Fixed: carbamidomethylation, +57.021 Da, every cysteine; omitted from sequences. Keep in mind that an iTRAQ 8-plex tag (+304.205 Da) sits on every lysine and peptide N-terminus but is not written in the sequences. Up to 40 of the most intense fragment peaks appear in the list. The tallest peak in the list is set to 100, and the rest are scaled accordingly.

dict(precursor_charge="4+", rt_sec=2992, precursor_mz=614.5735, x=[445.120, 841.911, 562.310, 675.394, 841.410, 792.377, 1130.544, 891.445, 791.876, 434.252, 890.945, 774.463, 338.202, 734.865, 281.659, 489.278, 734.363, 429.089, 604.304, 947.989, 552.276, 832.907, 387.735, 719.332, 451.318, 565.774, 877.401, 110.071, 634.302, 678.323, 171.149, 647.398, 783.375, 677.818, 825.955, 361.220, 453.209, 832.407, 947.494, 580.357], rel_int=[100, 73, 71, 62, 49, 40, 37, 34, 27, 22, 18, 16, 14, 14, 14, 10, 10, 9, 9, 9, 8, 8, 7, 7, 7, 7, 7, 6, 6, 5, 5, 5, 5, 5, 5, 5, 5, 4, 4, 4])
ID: EQIVVDLSHPGVSADDQVSR [near certain, 99%]
Modified residues: only the fixed ones | Theoretical neutral mass: 2454.2657 Da | Backbone bonds with an ion: 14 of 19 | From protein: UDP-glucose 6-dehydrogenase (Ugdh, O70199) | Residues: 374-393 | Stretches of unproven order: P10-V12, S13-A14, V18-R20
Peak labels: 110.071 immonium H, 361.220 y3, 434.252 b1, 453.209 internal DLSH, 489.278 y4, 562.310 b2, 565.774 y11 2+, 604.304 y5, 634.302 y12 2+, 647.398 a3, 675.394 b3, 677.818 y13 2+, 678.323 y13 2+ M+1, 719.332 y6, 734.363 y14 2+, 734.865 y14 2+ M+1, 774.463 b4, 791.876 y15 2+, 792.377 y15 2+ M+1, 832.407 y16-H2O 2+, 832.907 y16-H2O 2+ M+1, 841.410 y16 2+, 841.911 y16 2+ M+1, 877.401 y8, 890.945 y17 2+, 891.445 y17 2+ M+1, 947.494 y18 2+, 947.989 y18 2+ M+1, 1130.544 y11

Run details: The sample material stems from Rattus rattus. Recorded for this sample: material: INS-1E insulinoma cells; strain: INS-1E. Enzyme: trypsin. Acquisition details: instrument LTQ Orbitrap Velos, fragmentation HCD.